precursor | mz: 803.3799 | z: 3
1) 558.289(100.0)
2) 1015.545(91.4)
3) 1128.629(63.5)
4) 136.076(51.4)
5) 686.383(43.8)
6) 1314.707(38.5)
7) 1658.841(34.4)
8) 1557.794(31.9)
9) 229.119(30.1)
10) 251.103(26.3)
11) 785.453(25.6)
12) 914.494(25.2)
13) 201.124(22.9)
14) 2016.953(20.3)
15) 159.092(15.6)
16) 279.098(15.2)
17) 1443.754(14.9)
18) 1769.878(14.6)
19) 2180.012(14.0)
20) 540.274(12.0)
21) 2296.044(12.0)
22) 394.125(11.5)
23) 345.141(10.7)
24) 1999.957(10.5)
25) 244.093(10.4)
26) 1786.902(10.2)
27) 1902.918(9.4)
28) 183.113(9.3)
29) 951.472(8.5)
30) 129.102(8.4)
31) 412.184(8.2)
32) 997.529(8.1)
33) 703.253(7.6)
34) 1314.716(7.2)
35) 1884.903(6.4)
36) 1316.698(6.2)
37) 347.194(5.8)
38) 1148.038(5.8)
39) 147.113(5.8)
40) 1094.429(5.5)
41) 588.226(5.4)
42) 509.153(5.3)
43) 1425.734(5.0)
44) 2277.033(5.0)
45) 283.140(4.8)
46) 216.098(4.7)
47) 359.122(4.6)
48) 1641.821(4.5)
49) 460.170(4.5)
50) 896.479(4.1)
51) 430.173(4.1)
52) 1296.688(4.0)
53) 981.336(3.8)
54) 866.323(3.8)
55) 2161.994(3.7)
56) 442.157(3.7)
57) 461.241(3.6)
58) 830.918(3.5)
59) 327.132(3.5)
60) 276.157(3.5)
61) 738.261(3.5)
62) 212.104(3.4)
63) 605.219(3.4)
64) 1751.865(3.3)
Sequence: IDYDDQTNEWLTEVKPNAEK
Match confidence: confident, 99%
Runners-up: none in contention
Mods: none
Chemical formula: C105H158N26O39
Calculated mass: 2407.1179 Da
Error: -0.0 ppm
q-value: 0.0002
Precursor neutral mass: 2407.118 Da
Fragment assignments:
| m/z | ion |
|---|---|
| 129.102 | y1-H2O |
| 136.076 | imm. Y |
| 147.113 | y1 |
| 159.092 | imm. W |
| 201.124 | a2 |
| 212.104 | internal PN |
| 216.098 | internal TN |
| 229.119 | b2 |
| 244.093 | internal DQ |
| 251.103 | internal DY-CO |
| 276.157 | y2 |
| 279.098 | internal DY |
| 283.140 | internal PNA |
| 327.132 | internal DQT-H2O |
| 345.141 | internal DQT |
| 347.194 | y3 |
| 359.122 | internal DDQ |
| 394.125 | internal DYD |
| 412.184 | internal PNAE |
| 430.173 | internal NEW |
| 460.170 | internal DDQT |
| 461.241 | y4 |
| 509.153 | internal DYDD |
| 540.274 | y5-H2O |
| 558.289 | y5 |
| 686.383 | y6 |
| 785.453 | y7 |
| 896.479 | y8-H2O |
| 914.494 | y8 |
| 951.472 | y16^2 |
| 997.529 | y9-H2O |
| 1015.545 | y9 |
| 1094.429 | b9 |
| 1128.629 | y10 |
| 1296.688 | y11-H2O |
| 1314.707 | y11 |
| 1425.734 | y12-H2O |
| 1443.754 | y12 |
| 1557.794 | y13 |
| 1641.821 | y14-NH3 |
| 1658.841 | y14 |
| 1769.878 | y15-NH3 |
| 1786.902 | y15 |
| 1884.903 | y16-NH3 |
| 2016.953 | y17 |
| 2161.994 | y18-H2O |
| 2180.012 | y18 |
| 2277.033 | y19-H2O |

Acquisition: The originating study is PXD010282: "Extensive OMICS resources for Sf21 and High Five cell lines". The study covers Spodoptera frugiperda and Trichoplusia ni. Recorded for this sample: strain: High Five; material: cells; extract: tryptic peptides, high pH reversed-phase prefractionated; method: MaxQuant Andromeda peak list, HCD FTMS. Protease: trypsin. Fragments with a clear isotope pattern were recalculated as singly charged ions.